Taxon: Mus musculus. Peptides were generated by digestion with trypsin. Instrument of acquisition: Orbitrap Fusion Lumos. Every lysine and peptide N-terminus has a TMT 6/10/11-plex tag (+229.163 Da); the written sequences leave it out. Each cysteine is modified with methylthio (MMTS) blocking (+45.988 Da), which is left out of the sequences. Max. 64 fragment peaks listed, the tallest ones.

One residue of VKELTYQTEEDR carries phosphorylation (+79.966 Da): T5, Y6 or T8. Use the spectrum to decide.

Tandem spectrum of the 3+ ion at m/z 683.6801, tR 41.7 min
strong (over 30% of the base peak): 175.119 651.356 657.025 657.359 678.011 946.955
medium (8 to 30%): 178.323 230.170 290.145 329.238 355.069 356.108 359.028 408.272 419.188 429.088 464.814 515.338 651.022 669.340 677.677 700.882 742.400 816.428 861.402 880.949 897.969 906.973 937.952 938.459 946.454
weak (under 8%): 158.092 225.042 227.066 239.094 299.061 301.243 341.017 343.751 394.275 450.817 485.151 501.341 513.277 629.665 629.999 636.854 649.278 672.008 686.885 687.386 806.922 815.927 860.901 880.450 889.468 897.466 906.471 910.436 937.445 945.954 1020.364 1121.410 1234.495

The ions b5^2 at 515.338 and y7 at 1020.364 fit Y6 and not T5. The observation of b6^2 at 636.854, y5 at 649.278 and b7^2 at 700.882 is consistent with Y6 and inconsistent with T8. Assigned site Y6: VKELTY[Phospho]QTEEDR.

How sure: high, 99%
Labelled peaks: y1 175.12, y2 290.15, y3 419.19, y5 649.28, y7 1020.36, y8 1121.41, y9 1234.50, y11^2 860.90, b1 329.24, b2^2 343.75, b3^2 408.27, b4^2 464.81, b5^2 515.34, b6^2 636.85, b7^2 700.88, b9^2 815.93, b10^2 880.45, y1-NH3 158.09, b8-H2O^2 742.40, b9-H2O^2 806.92, a1 301.24, precursor-H3PO4^3 651.02, precursor-H2O^3 677.68, precursor-NH3^3 678.01, tag ion 230.17, b9^2 iso1 816.43, y11^2 iso1 861.40, b10^2 iso1 880.95